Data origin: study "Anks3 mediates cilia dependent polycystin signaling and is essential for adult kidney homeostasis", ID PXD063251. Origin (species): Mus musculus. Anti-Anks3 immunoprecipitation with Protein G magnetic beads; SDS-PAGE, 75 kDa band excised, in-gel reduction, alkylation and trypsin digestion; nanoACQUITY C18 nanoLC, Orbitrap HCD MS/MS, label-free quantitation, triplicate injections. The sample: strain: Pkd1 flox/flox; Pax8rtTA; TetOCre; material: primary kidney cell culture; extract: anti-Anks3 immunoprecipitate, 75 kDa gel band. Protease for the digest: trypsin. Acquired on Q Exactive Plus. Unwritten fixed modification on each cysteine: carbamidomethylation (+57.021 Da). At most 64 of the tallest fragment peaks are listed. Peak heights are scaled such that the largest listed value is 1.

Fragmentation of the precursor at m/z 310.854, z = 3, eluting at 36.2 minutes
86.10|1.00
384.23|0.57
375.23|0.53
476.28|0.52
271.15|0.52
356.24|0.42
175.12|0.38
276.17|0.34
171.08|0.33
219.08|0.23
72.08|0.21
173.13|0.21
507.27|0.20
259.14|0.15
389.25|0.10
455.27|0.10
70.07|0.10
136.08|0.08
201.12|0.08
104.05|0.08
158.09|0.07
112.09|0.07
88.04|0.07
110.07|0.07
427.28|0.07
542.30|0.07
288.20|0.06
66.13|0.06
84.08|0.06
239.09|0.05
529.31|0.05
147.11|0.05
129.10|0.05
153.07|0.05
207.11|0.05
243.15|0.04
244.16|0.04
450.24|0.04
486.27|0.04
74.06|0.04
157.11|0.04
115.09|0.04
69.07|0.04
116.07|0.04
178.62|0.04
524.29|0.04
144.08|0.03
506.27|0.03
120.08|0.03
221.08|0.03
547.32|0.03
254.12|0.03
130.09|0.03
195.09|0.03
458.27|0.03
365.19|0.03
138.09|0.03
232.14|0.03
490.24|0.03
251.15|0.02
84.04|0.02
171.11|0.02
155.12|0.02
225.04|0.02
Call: RNLASITR
Posterior probability: 0.99
Runners-up: none found
Mods: none | Formula: C38H71N15O12 | Calculated monoisotopic mass: 929.5407 Da | Share of listed intensity explained: 62% | Bond coverage: 6 of 7 | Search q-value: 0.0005 | From protein: Scinderin (Scin, Q60604) | Observed mass: 929.540 Da | Order not shown by the fragments: R1-N2
What each peak is:
86.10|1.00 <immonium L/I>
384.23|0.57 <b3>
375.23|0.53 <unassigned>
476.28|0.52 <y4>
271.15|0.52 <b2>
356.24|0.42 <a3>
175.12|0.38 <y1>
276.17|0.34 <y2>
171.08|0.33 <unassigned>
219.08|0.23 <unassigned>
72.08|0.21 <unassigned>
173.13|0.21 <internal-SI-CO>
507.27|0.20 <unassigned>
259.14|0.15 <y2-NH3>
389.25|0.10 <y3>
455.27|0.10 <b4>
70.07|0.10 <unassigned>
136.08|0.08 <unassigned>
201.12|0.08 <internal-SI>
104.05|0.08 <unassigned>
158.09|0.07 <y1-NH3>
112.09|0.07 <immonium R-NH3>
88.04|0.07 <unassigned>
110.07|0.07 <unassigned>
427.28|0.07 <a4>
542.30|0.07 <b5>
288.20|0.06 <unassigned>
66.13|0.06 <unassigned>
84.08|0.06 <unassigned>
239.09|0.05 <unassigned>
529.31|0.05 <y5-H2O>
147.11|0.05 <unassigned>
129.10|0.05 <unassigned>
153.07|0.05 <unassigned>
207.11|0.05 <unassigned>
243.15|0.04 <a2>
244.16|0.04 <unassigned>
450.24|0.04 <unassigned>
486.27|0.04 <unassigned>
74.06|0.04 <immonium T>
157.11|0.04 <y1-H2O>
115.09|0.04 <unassigned>
69.07|0.04 <unassigned>
116.07|0.04 <unassigned>
178.62|0.04 <unassigned>
524.29|0.04 <b5-H2O>
144.08|0.03 <unassigned>
506.27|0.03 <unassigned>
120.08|0.03 <unassigned>
221.08|0.03 <unassigned>
547.32|0.03 <y5>
254.12|0.03 <b2-NH3>
130.09|0.03 <unassigned>
195.09|0.03 <unassigned>
458.27|0.03 <y4-H2O>
365.19|0.03 <unassigned>
138.09|0.03 <unassigned>
232.14|0.03 <unassigned>
490.24|0.03 <unassigned>
251.15|0.02 <unassigned>
84.04|0.02 <unassigned>
171.11|0.02 <unassigned>
155.12|0.02 <unassigned>
225.04|0.02 <unassigned>